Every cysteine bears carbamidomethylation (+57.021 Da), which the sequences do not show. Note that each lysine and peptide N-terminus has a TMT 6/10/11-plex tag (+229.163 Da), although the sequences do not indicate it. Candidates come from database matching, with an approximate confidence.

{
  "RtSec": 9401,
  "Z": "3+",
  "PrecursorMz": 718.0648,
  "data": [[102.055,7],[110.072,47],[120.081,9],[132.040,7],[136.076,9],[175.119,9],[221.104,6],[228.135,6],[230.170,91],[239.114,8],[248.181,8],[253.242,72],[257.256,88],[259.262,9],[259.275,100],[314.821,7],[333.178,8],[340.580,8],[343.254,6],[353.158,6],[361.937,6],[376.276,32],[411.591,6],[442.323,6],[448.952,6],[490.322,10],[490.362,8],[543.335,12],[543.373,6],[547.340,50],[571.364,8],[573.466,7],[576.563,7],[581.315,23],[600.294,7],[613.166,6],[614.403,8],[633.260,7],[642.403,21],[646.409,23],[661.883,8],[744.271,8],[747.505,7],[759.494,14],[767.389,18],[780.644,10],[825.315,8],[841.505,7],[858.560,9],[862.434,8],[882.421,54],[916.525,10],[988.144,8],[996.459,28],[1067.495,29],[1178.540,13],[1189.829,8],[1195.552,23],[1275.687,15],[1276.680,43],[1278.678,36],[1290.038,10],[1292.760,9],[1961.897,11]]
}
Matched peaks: 376.276 [y1], 490.322 [y2], 547.340 [y3], 646.409 [y4], 759.494 [y5], 858.560 [y6], 581.315 [b3], 767.389 [b4], 882.421 [b5], 996.459 [b6], 1067.495 [b7], 1195.552 [b8], 1178.540 [b8-NH3], 136.076 [immonium Y], 230.170 [tag ion]
Best match: TYSWDNAQVVLVGNK (99%)
Modified residues: only the fixed ones
Elemental formula: C92[13C]8H156N22[15N]2O28
Calculated monoisotopic mass: 2151.1730 Da
Precursor mass error: -0.2 ppm
Explained intensity: 37%
Backbone bonds with an ion: 12 of 14
Taxon: Mytilus galloprovincialis
Observed mass: 2151.173 Da
Residues whose order the peaks leave open: T1-S3

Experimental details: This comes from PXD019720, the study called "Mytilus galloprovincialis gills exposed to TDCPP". In terms of species, the sample is from Mytilus galloprovincialis. Sample details: run type: fraction series; material: gills; mixed conditions: control, solvent control (acetone) and TDCPP 10 µg/L at 7 and 28 days; extract: high pH reversed-phase peptide fraction; fraction: fraction 6. Protease used: trypsin. Instrument used: LTQ Orbitrap Elite.